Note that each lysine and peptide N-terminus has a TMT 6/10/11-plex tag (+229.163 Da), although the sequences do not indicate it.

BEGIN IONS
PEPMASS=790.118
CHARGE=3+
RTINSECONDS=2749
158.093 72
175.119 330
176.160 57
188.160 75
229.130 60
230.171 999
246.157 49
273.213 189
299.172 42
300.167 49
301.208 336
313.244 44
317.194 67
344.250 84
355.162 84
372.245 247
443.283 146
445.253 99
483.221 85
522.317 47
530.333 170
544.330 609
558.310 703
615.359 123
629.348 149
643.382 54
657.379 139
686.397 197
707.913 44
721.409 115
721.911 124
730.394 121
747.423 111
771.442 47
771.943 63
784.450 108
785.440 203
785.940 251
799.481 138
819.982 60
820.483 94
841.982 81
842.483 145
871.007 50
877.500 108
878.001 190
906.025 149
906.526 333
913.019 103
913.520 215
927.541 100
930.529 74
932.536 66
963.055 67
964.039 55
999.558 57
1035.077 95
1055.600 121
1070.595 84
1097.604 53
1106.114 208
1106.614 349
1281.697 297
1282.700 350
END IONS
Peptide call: AAADATKPEQQLAAVQAAR
ID confidence: very strong
Modified residues: only the fixed ones; Theoretical neutral mass: 2367.3276 Da; Matched intensity: 72%; Bonds covered: 17 of 18; Protein match: Karyopherin alpha 3 (Kap-alpha3, O76522); Position in protein: 73-91; Taxon: Drosophila melanogaster; Order not fixed by the main ion series: P8-E9
Annotated peaks: y1-NH3+ 158.09; y1+ 175.12; y2-NH3+ 229.13; intact tag 230.17; y2+ 246.16; a1+ 273.21; int(AVQ) 299.17; y3-NH3+ 300.17; b1+ 301.21; y3+ 317.19; a2+ 344.25; int(PEQ) 355.16; b2+ 372.25; b3+ 443.28; y4+ 445.25; int(PEQQ) 483.22; b4+ 558.31; y6+ 615.36; b5+ 629.35; b9++ 657.38; y7+ 686.40; b10++ 721.41; b10++ isotope 721.91; b6+ 730.39; precursor-NH3+++ 784.45; b11++ 785.44; b11++ isotope 785.94; y8+ 799.48; y13++ 819.98; y13++ isotope 820.48; b12++ 841.98; b12++ isotope 842.48; b13++ 877.50; b13++ isotope 878.00; y15++ 906.03; b14++ 913.02; b14++ isotope 913.52; y9+ 927.54; y10+ 1055.60; y12+ 1281.70; y12+ isotope 1282.70

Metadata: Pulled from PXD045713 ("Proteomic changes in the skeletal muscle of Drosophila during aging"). The analysed material came from Drosophila melanogaster. Enzyme used for proteolysis: trypsin. MS/MS on Orbitrap Fusion, fragmentation by HCD.